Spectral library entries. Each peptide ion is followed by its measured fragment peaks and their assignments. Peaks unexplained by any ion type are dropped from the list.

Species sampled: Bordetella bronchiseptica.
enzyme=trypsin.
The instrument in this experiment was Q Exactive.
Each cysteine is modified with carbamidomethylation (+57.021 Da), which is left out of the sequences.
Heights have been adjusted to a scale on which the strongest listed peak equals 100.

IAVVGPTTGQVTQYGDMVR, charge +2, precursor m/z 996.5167
101.0712; 8 [Imm-Q],
127.0869; 7 [internal GP-CO],
136.0756; 15 [Imm-Y],
143.1178; 7 [internal AV-CO],
155.0810; 9 [internal GP],
157.1329; 24 [a2],
171.1126; 18 [internal AV],
175.1188; 57 [y1],
185.1282; 100 [b2],
186.0870; 9 [internal GQ],
228.1335; 8 [internal QV],
238.1179; 9 [internal GPT-H2O],
256.1291; 7 [internal GPT],
270.1807; 10 [internal AVV],
284.1963; 71 [b3],
327.2026; 9 [internal AVVG],
357.1758; 9 [internal GPTT],
405.2267; 28 [y3],
577.2723; 14 [y5],
740.3340; 14 [y6],
776.8676; 7 [y14++],
868.3982; 16 [y7],
969.4377; 50 [y8],
1068.5126; 25 [y9],
1253.5846; 41 [y11],
1354.6293; 21 [y12],
1455.6902; 9 [y13],
1552.7395; 43 [y14],
1609.7646; 62 [y15],
1708.8137; 15 [y16]
Posterior probability: 0.99

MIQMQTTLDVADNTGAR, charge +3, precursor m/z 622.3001
101.0716; 40 [Imm-Q],
104.0531; 48 [Imm-M],
158.0927; 19 [y1-NH3],
175.1187; 71 [y1],
217.1357; 63 [a2],
303.1774; 24 [y3],
373.1911; 16 [b3],
518.2668; 64 [y5],
633.2940; 65 [y6],
704.3292; 100 [y7],
803.4011; 22 [y8],
900.4096; 22 [y9-H2O],
918.4264; 47 [y9]
Posterior probability: 0.99

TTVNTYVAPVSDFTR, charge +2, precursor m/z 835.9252
112.0870; 10 [Imm-R-NH3],
120.0809; 30 [Imm-F],
136.0759; 50 [Imm-Y],
158.0923; 15 [y1-NH3],
169.0975; 10 [internal AP],
175.1067; 16 [a2],
175.1191; 46 [y1],
185.0921; 38 [b2-H2O],
201.1231; 16 [internal TV],
203.1021; 26 [b2],
214.1181; 16 [internal VN],
216.0979; 18 [internal NT],
284.1611; 32 [b3-H2O],
297.1532; 12 [internal TVN-H2O],
315.1670; 12 [internal TVN],
361.1506; 12 [internal NTY-H2O],
379.1601; 12 [internal NTY],
423.2358; 24 [y3],
499.2572; 9 [b5-H2O],
724.3712; 9 [y6],
804.3930; 9 [y7-NH3],
821.4149; 94 [y7],
892.4504; 100 [y8],
991.5190; 72 [y9],
1154.5916; 40 [y10],
1255.6277; 23 [y11],
1369.6810; 17 [y12]
Posterior probability: 0.99

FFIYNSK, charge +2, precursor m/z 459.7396
120.0812; 100 [Imm-F],
129.1025; 9 [y1-H2O],
130.0865; 3 [y1-NH3],
136.0759; 7 [Imm-Y],
147.1125; 6 [y1],
202.0824; 2 [internal NS],
233.1648; 3 [internal FI-CO],
234.1452; 8 [y2],
249.1594; 4 [internal IY-CO],
261.1603; 2 [internal FI],
267.1495; 17 [a2],
277.1547; 3 [internal IY],
278.1140; 3 [internal YN],
295.1441; 3 [b2],
331.1616; 5 [y3-NH3],
348.1877; 7 [y3],
391.1987; 1 [internal IYN],
494.2199; 2 [y4-NH3],
511.2534; 9 [y4],
624.3368; 8 [y5],
771.4061; 3 [y6]
Posterior probability: 0.99